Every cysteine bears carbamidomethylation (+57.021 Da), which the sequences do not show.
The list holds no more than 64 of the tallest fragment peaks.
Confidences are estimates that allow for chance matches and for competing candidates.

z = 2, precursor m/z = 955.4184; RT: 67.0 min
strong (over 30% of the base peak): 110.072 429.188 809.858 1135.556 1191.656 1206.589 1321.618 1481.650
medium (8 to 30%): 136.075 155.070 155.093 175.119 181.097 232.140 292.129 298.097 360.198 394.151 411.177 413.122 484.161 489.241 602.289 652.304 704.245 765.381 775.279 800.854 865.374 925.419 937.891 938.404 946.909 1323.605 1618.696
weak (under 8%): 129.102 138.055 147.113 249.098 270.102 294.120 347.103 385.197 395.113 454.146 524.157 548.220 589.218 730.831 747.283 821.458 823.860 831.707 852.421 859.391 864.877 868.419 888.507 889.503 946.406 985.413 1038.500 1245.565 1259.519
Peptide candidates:
1. YQHCDAPICLYEQGR (confidence 99%)
PTMs: only the fixed ones
Error: -1.3 ppm
Protein match: E3 ubiquitin-protein ligase PHF7 (PHF7, Q9BWX1)
Protein positions: 245-259
Taxon: Homo sapiens
Precursor neutral mass: 1908.822 Da
Order taken from the database: Y1-Q2
Peaks accounted for: y1 (175.119), y2 (232.140), y3 (360.198), y4 (489.241), y5 (652.304), y6 (765.381), y7 (925.419), y8 (1038.500), y9 (1135.556), y10 (1206.589), y11 (1321.618), y12 (1481.650), y13 (1618.696), y13^2+ (809.858), b2 (292.129), b3 (429.188), b4 (589.218), b5 (704.245), b6 (775.279), b8 (985.413), y13-H2O^2+ (800.854), y14-H2O^2+ (864.877), y14-NH3^2+ (865.374), b3-H2O (411.177), a6 (747.283), precursor-H2O^2+ (946.406), precursor-NH3^2+ (946.909), HC-CO internal (270.102), HC internal (298.097), CDA internal (347.103), HCD internal (413.122), HCDA internal (484.161), H immonium (110.072), Y immonium (136.075)

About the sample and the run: Sample species: Homo sapiens. Sample details: material: ejaculated spermatozoa. Digestion enzyme: trypsin. Which fragmentation method? HCD.